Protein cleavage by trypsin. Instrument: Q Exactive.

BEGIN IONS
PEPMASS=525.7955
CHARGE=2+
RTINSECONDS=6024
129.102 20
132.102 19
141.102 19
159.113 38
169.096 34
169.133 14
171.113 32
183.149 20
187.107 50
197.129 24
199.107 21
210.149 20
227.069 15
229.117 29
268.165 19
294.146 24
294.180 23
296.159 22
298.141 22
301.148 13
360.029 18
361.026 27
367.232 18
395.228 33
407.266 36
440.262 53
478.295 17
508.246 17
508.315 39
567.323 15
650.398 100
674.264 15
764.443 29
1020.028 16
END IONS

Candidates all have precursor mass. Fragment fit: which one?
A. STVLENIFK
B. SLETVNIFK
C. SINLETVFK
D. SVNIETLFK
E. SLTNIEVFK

Answer: D, SVNIETLFK. The b and y ion matches total 2 for A, 2 for B, 1 for C, 5 for D and 1 for E.

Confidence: firm, 99%
Peaks accounted for: b2+ 187.107, y4+ 508.315, a2+ 159.113, y3+ 407.266, b2-H2O+ 169.096, y2+ 294.180, y1-H2O+ 129.102, b3+ 301.148